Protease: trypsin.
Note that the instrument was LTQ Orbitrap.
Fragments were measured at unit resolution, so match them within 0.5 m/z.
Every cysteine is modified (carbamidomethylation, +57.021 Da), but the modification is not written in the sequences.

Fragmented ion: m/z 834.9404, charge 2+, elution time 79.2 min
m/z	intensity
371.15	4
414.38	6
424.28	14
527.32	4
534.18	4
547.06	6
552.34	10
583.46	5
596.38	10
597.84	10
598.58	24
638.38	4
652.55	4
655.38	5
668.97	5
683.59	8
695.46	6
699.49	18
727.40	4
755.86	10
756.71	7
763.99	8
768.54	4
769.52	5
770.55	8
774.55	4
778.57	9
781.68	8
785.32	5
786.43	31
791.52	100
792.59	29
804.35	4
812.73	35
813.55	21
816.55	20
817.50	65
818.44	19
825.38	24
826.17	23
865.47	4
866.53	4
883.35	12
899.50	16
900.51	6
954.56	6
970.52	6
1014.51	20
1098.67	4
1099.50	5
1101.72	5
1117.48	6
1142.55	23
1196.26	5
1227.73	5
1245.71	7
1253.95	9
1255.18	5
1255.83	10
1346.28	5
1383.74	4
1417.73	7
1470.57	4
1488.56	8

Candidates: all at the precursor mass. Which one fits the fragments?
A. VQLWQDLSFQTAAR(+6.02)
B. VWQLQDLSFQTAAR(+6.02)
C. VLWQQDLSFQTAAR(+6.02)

B = VWQLQDLSFQTAAR(+6.02).

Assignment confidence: firm, 99%
Explained peaks:
424.28 y4
552.34 y5
699.49 y6
786.43 y7
899.50 y8
1014.51 y9
1142.55 y10
1255.83 y11
1383.74 y12
785.32 y13²⁺
527.32 b4
655.38 b5
883.35 b7
970.52 b8
1117.48 b9
1245.71 b10
1417.73 b12
768.54 y7-H2O
683.59 y12-H2O²⁺
638.38 b5-NH3
865.47 b7-H2O
1099.50 b9-H2O
1227.73 b10-H2O
900.51 y8 M+1